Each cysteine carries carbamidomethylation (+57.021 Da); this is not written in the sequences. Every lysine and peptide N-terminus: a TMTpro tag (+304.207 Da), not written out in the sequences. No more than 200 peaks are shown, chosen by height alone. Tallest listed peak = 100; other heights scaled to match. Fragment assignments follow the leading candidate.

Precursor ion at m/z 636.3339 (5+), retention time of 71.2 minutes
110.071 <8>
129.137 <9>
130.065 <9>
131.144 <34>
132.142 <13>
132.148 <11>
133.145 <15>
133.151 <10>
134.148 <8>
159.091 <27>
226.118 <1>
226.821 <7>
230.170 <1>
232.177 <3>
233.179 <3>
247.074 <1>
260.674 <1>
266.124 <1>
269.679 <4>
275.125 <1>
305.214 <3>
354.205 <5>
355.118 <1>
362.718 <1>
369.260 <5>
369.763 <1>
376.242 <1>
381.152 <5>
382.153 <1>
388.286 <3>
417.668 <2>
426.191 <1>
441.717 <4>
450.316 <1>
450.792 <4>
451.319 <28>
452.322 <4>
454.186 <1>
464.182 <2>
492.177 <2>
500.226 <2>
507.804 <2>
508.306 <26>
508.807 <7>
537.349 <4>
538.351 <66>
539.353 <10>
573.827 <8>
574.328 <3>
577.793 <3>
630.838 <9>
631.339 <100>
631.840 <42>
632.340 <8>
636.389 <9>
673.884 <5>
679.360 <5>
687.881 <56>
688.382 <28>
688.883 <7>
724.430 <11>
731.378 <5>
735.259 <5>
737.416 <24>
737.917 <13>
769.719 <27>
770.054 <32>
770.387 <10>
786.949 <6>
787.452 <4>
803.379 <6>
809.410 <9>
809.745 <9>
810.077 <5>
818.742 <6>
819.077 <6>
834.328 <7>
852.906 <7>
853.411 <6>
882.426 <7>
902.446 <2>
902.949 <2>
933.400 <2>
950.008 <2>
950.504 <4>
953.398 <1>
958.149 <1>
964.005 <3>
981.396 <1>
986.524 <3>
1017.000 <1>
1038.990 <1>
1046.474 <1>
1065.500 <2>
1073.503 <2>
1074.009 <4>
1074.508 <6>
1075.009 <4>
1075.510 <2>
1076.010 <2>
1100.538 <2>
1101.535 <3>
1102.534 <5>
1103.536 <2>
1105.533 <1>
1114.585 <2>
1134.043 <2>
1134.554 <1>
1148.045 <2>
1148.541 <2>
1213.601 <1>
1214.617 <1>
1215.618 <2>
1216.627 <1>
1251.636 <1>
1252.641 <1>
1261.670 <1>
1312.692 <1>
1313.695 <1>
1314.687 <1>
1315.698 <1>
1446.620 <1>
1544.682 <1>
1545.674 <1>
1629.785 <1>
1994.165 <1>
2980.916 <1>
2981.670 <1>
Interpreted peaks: 451.319 y1, 538.351 y2, 269.679 y2²⁺, 724.430 y3, 362.718 y3²⁺, 986.524 y5, 1114.585 y6, 1251.636 y7, 803.379 y10²⁺, 852.906 y11²⁺, 902.446 y12²⁺, 369.260 b1²⁺, 450.792 b2²⁺, 508.306 b3²⁺, 573.827 b4²⁺, 1261.670 b5, 631.339 b5²⁺, 687.881 b6²⁺, 737.416 b7²⁺, 786.949 b8²⁺, 964.005 b11²⁺, 731.378 b13³⁺, 769.719 b14³⁺, 818.742 b15³⁺, 260.674 y2-H2O²⁺, 354.205 y3-NH3²⁺, 1073.503 y15-NH3²⁺, 247.074 DM internal, 266.124 HQ internal, 275.125 HH internal, 355.118 CGH internal, 381.152 HQD internal, 454.186 VCGH internal, 492.177 CGHH internal, 110.071 imm. H, 159.091 imm. W, 305.214 intact tag, 129.137 reporter ion, 131.144 reporter ion, 132.142 reporter ion, 132.148 reporter ion, 133.145 reporter ion, 133.151 reporter ion, 134.148 reporter ion, 369.763 b1²⁺ M+1, 382.153 HQD internal M+1, 452.322 y1 M+1, 508.807 b3²⁺ M+1, 539.353 y2 M+1, 574.328 b4²⁺ M+1, 631.840 b5²⁺ M+1, 632.340 b5²⁺ M+2, 688.382 b6²⁺ M+1, 688.883 b6²⁺ M+2, 737.917 b7²⁺ M+1, 770.054 b14³⁺ M+1, 770.387 b14³⁺ M+2, 787.452 b8²⁺ M+1, 819.077 b15³⁺ M+1, 853.411 y11²⁺ M+1, 902.949 y12²⁺ M+1, 1074.009 y15-NH3²⁺ M+1, 1074.508 y15-NH3²⁺ M+2, 1075.009 y15-NH3²⁺ M+3, 1252.641 y7 M+1
Likeliest peptide: KYDMDLVVCGHHQDFWSK
Probability: 99%
Elemental formula: C125[13C]21H220N30[15N]6O38S2 | Precursor error: -0.8 ppm | Matched intensity: 82% | Backbone bonds with an ion: 15 of 17 | Order taken from the database: C9-H11

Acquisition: The proteins had been digested by trypsin. MS/MS acquired on Orbitrap Fusion Lumos.